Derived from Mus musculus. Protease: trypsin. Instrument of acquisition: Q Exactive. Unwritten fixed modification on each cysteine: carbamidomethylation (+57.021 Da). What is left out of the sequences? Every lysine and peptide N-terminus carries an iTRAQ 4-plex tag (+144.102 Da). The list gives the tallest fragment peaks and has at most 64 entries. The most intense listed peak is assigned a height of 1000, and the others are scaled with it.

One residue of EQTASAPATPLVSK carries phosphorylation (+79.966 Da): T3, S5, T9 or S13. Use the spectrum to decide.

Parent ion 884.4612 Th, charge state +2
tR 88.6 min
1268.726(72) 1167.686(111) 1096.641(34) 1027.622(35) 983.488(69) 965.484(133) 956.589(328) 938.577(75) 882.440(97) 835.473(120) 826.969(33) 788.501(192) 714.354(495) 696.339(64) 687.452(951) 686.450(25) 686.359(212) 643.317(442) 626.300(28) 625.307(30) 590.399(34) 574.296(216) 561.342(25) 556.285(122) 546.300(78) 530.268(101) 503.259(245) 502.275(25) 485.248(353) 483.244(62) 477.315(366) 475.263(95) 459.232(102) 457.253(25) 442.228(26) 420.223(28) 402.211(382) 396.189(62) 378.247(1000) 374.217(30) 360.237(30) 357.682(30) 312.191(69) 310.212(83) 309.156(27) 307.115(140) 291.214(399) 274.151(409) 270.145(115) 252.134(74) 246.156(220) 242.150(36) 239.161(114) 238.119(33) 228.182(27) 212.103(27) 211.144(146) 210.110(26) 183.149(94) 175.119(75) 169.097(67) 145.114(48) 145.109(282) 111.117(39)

Judged by b3 at 503.259 and b4 at 574.296, the fit is to S5 and not to T3. The ions y6 at 788.501, y8 at 956.589 and y9 at 1027.622 fit S5 and not T9. Ion evidence (y2 at 378.247, y3 at 477.315 and y5 at 687.452) fits S5, not S13. The modification lies on S5, hence EQTAS[+79.9663]APATPLVSK.

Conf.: 99%
Assignments:
145.109,whole tag
169.097,AP internal
183.149,PL-28 internal
211.144,PL internal
246.156,a1
252.134,PAT-18 internal
270.145,PAT internal
274.151,b1
291.214,y1
310.212,PLV internal
312.191,TPL internal
360.237,y2-18
374.217,a2
378.247,y2
402.211,b2
475.263,a3
477.315,y3
485.248,b3-18
503.259,b3
546.300,a4
556.285,b4-18
574.296,b4
590.399,y4
643.317,b5-98
687.452,y5
714.354,b6-98
788.501,y6
835.473,prec-98^2
882.440,b8-98
938.577,y8-18
956.589,y8
983.488,b9-98
1027.622,y9
1096.641,y10-98
1167.686,y11-98
1268.726,y12-98